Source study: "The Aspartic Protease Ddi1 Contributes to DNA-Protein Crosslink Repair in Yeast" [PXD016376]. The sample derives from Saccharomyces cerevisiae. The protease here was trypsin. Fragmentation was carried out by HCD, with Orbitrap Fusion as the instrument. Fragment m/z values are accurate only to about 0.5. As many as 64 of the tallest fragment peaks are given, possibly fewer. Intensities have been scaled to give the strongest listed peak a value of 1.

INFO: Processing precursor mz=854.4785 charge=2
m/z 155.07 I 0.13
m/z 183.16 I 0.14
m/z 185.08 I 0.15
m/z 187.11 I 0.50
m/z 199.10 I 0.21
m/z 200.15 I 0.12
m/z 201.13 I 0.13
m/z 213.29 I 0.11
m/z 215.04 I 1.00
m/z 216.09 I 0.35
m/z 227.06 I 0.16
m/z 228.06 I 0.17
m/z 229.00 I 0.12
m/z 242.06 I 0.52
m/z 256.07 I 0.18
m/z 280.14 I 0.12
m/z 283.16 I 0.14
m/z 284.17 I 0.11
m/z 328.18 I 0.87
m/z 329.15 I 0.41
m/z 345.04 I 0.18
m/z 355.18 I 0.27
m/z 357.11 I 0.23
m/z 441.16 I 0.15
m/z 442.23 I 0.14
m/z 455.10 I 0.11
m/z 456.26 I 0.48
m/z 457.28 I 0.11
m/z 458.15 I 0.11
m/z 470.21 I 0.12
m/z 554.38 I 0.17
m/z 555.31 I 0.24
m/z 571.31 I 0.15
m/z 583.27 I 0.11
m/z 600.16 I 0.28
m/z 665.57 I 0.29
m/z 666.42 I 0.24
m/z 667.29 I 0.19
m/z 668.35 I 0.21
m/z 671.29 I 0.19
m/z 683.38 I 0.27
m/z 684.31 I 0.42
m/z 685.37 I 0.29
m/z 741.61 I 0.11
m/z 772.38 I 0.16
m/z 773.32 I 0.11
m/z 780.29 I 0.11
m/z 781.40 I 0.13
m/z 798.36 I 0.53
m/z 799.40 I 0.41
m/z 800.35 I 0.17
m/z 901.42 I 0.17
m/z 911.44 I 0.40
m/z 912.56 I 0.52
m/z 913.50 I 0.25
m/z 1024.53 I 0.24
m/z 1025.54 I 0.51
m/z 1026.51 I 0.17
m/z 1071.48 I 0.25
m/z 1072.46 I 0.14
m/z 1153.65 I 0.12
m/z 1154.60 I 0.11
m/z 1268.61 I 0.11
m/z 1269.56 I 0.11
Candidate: DVLINELLDQVTLGR[Label:13C(6)15N(4)]
Confidence: 99%
Modified residues: a heavy SILAC label on R15; Precursor error: -1.0 ppm; Share of listed intensity explained: 47%; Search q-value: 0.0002; Source protein: Cell division control protein 53 (CDC53, Q12018); Organism: Saccharomyces cerevisiae; Observed mass: 1706.942 Da
Assigned peaks: 185.08: y1+ | 242.06: y2+ | 355.18: y3+ | 456.26: y4+ | 683.38: y6+ | 798.36: y7+ | 911.44: y8+ | 1024.53: y9+ | 215.04: b2+ | 328.18: b3+ | 441.16: b4+ | 684.31: b6+ | 1025.54: b9+ | 781.40: y7-NH3+ | 187.11: a2+ | 555.31: y5+ or b5+ | 780.29: b7-NH3+ or y7-H2O+ | 1153.65: y10+ or b10+ | 457.28: y4+ isotope | 1026.51: b9+ isotope